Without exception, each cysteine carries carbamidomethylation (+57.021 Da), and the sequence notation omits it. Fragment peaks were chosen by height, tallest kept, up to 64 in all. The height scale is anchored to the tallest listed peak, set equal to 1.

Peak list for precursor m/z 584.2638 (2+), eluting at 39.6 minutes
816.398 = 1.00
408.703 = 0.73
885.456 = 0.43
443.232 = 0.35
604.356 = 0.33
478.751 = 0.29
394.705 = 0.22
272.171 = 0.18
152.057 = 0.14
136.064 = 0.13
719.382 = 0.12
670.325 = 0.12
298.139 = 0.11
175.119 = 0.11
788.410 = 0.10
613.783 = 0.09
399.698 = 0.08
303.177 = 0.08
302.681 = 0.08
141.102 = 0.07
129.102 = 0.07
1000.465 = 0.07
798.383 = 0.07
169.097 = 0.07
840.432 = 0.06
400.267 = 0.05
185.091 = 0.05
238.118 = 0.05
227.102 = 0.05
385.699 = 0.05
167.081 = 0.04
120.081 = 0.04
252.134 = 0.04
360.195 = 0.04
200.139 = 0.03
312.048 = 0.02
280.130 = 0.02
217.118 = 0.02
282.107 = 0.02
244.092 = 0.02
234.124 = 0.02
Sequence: (ac)-AAPS(ph)DGFKPR
Match probability: 99%
Next best: none
Molecular formula: C48H75N14O18P
Theoretical neutral mass: 1166.5121 Da
Precursor error: +0.8 ppm
Peak labels:
816.398 = 1.00 unknown
408.703 = 0.73 unknown
885.456 = 0.43 y(8)-H3PO4
443.232 = 0.35 y(8)-H3PO4++
604.356 = 0.33 y(5)
478.751 = 0.29 y(9)-H3PO4++
394.705 = 0.22 y(7)-H3PO4++
272.171 = 0.18 y(2)
152.057 = 0.14 unknown
136.064 = 0.13 unknown
719.382 = 0.12 y(6)
670.325 = 0.12 unknown
298.139 = 0.11 unknown
175.119 = 0.11 y(1)
788.410 = 0.10 y(7)-H3PO4
613.783 = 0.09 unknown
399.698 = 0.08 unknown
303.177 = 0.08 unknown
302.681 = 0.08 y(5)++
141.102 = 0.07 internal AP-CO
129.102 = 0.07 unknown
1000.465 = 0.07 unknown
798.383 = 0.07 b(8)-H3PO4
169.097 = 0.07 internal AP
840.432 = 0.06 unknown
400.267 = 0.05 y(3)
185.091 = 0.05 b(2)
238.118 = 0.05 unknown
227.102 = 0.05 unknown
385.699 = 0.05 unknown
167.081 = 0.04 b(2)-H2O
120.081 = 0.04 immonium F
252.134 = 0.04 unknown
360.195 = 0.04 y(6)++
200.139 = 0.03 unknown
312.048 = 0.02 unknown
280.130 = 0.02 unknown
217.118 = 0.02 unknown
282.107 = 0.02 unknown
244.092 = 0.02 unknown
234.124 = 0.02 unknown

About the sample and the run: Sample species: Homo sapiens. Sample conditions: material: cancer cell line. Digestion protease: trypsin. The instrument was Q Exactive Plus.